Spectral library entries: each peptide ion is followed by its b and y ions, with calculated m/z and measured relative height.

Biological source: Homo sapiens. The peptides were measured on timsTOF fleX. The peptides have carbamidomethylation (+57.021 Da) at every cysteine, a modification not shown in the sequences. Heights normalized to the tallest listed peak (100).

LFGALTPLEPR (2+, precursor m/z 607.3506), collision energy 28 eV
261.160 24 b2
272.172 45 y2
318.181 53 b3
389.218 24 b4
401.214 24 y3
502.302 18 b5
514.298 16 y4
603.350 8 b6
611.351 91 y5
712.399 57 y6
813.487 8 b8
825.483 56 y7
896.520 25 y8
942.529 13 b9
953.541 100 y9
1100.610 19 y10

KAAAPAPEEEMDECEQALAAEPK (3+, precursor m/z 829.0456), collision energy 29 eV
244.166 41 y2
271.176 28 b3
342.214 34 b4
373.208 30 y3
444.245 38 y4
510.303 33 b6
515.282 100 y5
558.771 43 y10(2+)
620.779 64 b12(2+)
623.293 20 y11(2+)
628.366 30 y6
685.301 52 b13(2+)
699.404 29 y7
736.399 15 b8
765.316 40 b14(2+)
810.848 31 y14(2+)
827.462 36 y8
829.837 34 b15(2+)
865.441 26 b9
893.867 31 b16(2+)
929.385 32 b17(2+)
956.505 51 y9
985.927 40 b18(2+)
988.417 18 y17(2+)
994.484 43 b10
1021.446 32 b19(2+)
1056.964 53 b20(2+)
1072.462 31 y19(2+)
1116.535 8 y10
1121.486 24 b21(2+)
1125.525 24 b11
1240.551 23 b12
1360.605 23 y12
1369.594 18 b13

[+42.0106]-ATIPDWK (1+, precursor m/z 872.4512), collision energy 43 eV
328.187 62 b3
333.192 24 y2
425.239 45 b4
448.219 38 y3
545.272 100 y4
658.356 40 y5
759.404 47 y6

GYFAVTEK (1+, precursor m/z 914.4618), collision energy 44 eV
221.092 100 b2
276.155 71 y2
368.160 62 b3
377.203 74 y3
439.198 94 b4
476.271 26 y4
538.266 69 b5
639.314 47 b6
694.377 19 y6
857.440 20 y7

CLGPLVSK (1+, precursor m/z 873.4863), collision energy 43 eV
541.280 58 b5
543.350 44 y5
600.372 100 y6
640.349 49 b6
713.456 31 y7
727.381 40 b7

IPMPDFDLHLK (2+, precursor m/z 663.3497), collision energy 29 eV
342.185 59 b3
397.256 57 y3
554.264 44 b5
772.435 25 y6
816.360 31 b7
929.444 43 b8
984.515 100 y8
1066.503 10 b9
1115.555 45 y9
1212.608 43 y10

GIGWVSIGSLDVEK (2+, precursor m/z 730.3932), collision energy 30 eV
375.224 49 y3
414.214 60 b4
490.251 28 y4
513.282 56 b5
600.314 47 b6
603.335 43 y5
690.367 14 y6
713.398 34 b7
747.388 75 y7
770.420 60 b8
860.472 73 y8
947.504 50 y9
970.536 12 b10
1046.573 100 y10
1085.563 39 b11
1184.631 32 b12
1232.652 35 y11
1289.674 44 y12

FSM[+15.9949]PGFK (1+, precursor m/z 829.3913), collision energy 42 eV
382.143 51 b3
448.255 100 y4
536.217 20 b5
595.291 29 y5
682.323 14 y6
683.286 51 b6